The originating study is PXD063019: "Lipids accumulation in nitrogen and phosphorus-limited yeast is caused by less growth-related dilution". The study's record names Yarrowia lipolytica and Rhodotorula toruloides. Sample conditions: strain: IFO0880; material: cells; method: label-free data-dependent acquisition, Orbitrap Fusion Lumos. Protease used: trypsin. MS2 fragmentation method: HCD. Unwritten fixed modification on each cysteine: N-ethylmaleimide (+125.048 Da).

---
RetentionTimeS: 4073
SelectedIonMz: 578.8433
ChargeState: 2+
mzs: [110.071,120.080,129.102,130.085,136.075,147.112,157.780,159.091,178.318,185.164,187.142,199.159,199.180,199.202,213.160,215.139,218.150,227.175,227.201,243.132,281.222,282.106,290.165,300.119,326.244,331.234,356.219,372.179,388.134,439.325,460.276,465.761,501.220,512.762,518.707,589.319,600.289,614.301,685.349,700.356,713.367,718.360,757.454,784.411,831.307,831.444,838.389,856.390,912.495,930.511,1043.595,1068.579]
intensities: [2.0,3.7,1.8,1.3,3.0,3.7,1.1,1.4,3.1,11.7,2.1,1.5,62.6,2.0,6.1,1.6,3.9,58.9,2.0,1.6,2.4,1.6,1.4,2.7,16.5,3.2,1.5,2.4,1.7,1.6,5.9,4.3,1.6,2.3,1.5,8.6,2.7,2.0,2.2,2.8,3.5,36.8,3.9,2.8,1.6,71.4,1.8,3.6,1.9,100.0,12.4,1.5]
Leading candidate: LLVLEEELAK
Confidence in the match: confident, 99%
PTMs: none; Elemental formula: C53H93N11O17; Error: -2.6 ppm; Cleavages seen: 9 of 9; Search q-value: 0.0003; Order taken from the database: none
Explained peaks: 930.511 [y8], 831.444 [y7], 199.180 [a2], 227.175 [b2], 718.360 [y6], 326.244 [b3], 1043.595 [y9], 185.164 [internal LV-28], 589.319 [y5], 213.160 [internal LV], 460.276 [y4], 465.761 [y8^2+], 218.150 [y2], 147.112 [y1], 331.234 [y3], 700.356 [y6-18], 372.179 [internal LEE], 912.495 [y8-18], 129.102 [y1-18], 388.134 [internal EEE], 215.139 [internal LE-28], 439.325 [b4], 501.220 [internal LEEE], 243.132 [internal LE], 130.085 [y1-17]